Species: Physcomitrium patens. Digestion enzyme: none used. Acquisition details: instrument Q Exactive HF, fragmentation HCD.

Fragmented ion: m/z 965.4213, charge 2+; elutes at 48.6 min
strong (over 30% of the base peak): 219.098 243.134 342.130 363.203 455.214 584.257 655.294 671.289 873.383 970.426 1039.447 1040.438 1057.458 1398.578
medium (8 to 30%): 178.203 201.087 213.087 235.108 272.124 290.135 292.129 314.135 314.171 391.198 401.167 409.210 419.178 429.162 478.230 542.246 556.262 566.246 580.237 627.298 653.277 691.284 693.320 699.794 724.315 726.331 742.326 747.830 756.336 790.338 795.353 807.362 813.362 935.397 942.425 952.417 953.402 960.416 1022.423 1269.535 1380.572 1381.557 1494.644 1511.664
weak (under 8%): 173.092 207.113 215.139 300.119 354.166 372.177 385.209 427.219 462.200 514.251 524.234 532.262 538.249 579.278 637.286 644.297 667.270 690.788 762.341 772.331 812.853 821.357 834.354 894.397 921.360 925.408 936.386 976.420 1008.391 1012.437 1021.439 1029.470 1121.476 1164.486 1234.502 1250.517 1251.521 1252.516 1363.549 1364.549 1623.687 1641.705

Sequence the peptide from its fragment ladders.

The neutral mass is 1928.828 Da for the 2+ precursor at m/z 965.4213.

The y ions, taken from the C-terminus, build up from water plus a proton (19.018):
y2 219.098: +200.080 = a mass that would fit A + E, or C + P
y3 290.135: +71.037 = A
y4 419.178: +129.043 = E
y5 532.262: +113.084 = L/I
y? 873.383: +341.121 = a stretch that the mass alone does not identify
y? 960.416: +87.033 = S
Gap from the last y ion to MH+: 969.42 = a stretch that the mass alone does not identify

b-ion ladder, read starting at the N-terminus, from a single proton (1.007):
b2 235.108: +234.101 = a mass that would fit A + Y, or F + S, or H + P
b3 292.129: +57.021 = G
b4 391.198: +99.069 = V
b5 478.230: +87.032 = S
b6 579.278: +101.048 = T
b7 693.320: +114.042 = N
b8 807.362: +114.042 = N
b9 970.426: +163.064 = Y
b10 1057.458: +87.032 = S
b12 1269.535: +212.077 = a mass that would fit D + P
b13 1398.578: +129.043 = E
b14 1511.664: +113.086 = L/I

Combined: [gap 234.101]GVSTNNYS[gap 212.077]ELEA[gap 200.080]. These steps give only the mass of each gap. Any L could be I.

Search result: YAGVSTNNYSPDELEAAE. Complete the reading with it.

234.101: YA, 234.100 by calculation
212.077: PD, 212.080 by calculation
200.080: AE, 200.080 by calculation
Total: 1928.828 Da calculated, 1928.828 Da from the precursor.

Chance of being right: 99%
Identified fragments: 219.098 (y2), 290.135 (y3), 419.178 (y4), 532.262 (y5), 873.383 (y8), 960.416 (y9), 235.108 (b2), 292.129 (b3), 391.198 (b4), 478.230 (b5), 579.278 (b6), 693.320 (b7), 807.362 (b8), 970.426 (b9), 1057.458 (b10), 1269.535 (b12), 1398.578 (b13), 1511.664 (b14), 201.087 (y2-H2O), 272.124 (y3-H2O), 401.167 (y4-H2O), 514.251 (y5-H2O), 790.338 (b8-NH3), 952.417 (b9-H2O), 953.402 (b9-NH3), 1039.447 (b10-H2O), 1040.438 (b10-NH3), 1251.521 (b12-H2O), 1252.516 (b12-NH3), 1380.572 (b13-H2O), 1381.557 (b13-NH3), 1494.644 (b14-NH3), 1623.687 (b15-NH3), 207.113 (a2), 363.203 (a4), 942.425 (a9), 1029.470 (a10), 213.087 (int(PD)), 215.139 (int(EL-CO)), 243.134 (int(EL)), 300.119 (int(SPD)), 314.171 (int(LEA)), 342.130 (int(PDE)), 354.166 (int(ELE-H2O)), 372.177 (int(ELE)), 385.209 (int(LEAA)), 429.162 (int(SPDE)), 455.214 (int(PDEL)), 462.200 (int(NYSP)), 584.257 (int(PDELE)), 655.294 (int(PDELEA))